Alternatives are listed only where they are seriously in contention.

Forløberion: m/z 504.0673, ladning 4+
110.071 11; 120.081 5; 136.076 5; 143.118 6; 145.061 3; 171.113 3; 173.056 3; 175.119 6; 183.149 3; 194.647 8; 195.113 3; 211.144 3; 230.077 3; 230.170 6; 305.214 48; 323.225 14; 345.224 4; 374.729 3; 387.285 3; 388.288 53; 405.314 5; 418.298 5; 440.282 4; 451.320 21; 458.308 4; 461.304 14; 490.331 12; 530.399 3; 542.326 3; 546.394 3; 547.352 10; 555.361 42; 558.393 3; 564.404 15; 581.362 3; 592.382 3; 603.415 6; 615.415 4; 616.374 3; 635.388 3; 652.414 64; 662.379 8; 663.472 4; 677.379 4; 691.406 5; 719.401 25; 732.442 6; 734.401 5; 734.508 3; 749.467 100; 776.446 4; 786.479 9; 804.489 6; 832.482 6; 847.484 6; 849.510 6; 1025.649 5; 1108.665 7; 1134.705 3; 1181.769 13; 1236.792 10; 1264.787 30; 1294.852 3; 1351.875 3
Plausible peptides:
* K(tmtpro)GGDGLK(tmtpro)PPPIIGR (prob. 90%)
* (tmtpro)-KGGDGLK(tmtpro)PPPIIGR (prob. 5%)
Mods: a TMTpro tag on K1 and a TMTpro tag on K7
Theoretical neutral mass: 2012.2392 Da
Mass error: +0.5 ppm
Share of listed intensity explained: 65%
Bond coverage: 11 of 13
Source protein: Obg-like ATPase 1 (Ola1, A0JPJ7)
Location: 5-18
Fragment matches (best match):
| m/z | ion |
|---|---|
| 143.118 | int GL-28 |
| 145.061 | int GD-28 |
| 171.113 | int GL |
| 173.056 | int GD |
| 175.119 | y1 |
| 183.149 | int PI-28 |
| 195.113 | int PP |
| 211.144 | int PI |
| 230.077 | int GGD |
| 305.214 | intact tag |
| 345.224 | y3 |
| 405.314 | a1 |
| 458.308 | y4 |
| 490.331 | b2 |
| 546.394 | int LK(tmtpro) |
| 547.352 | b3 |
| 555.361 | y5 |
| 603.415 | int GLK(tmtpro) |
| 635.388 | y6-17 |
| 652.414 | y6 |
| 662.379 | b4 |
| 691.406 | a5 |
| 719.401 | b5 |
| 732.442 | y7-17 |
| 749.467 | y7 |
| 804.489 | a6 |
| 832.482 | b6 |
| 1181.769 | y8 |
| 1236.792 | a7 |
| 1264.787 | b7 |
| 1294.852 | y9 |
| 1351.875 | y10 |

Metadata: The sample was sourced from Rattus norvegicus. Digestion: trypsin. Instrument = Q Exactive HF.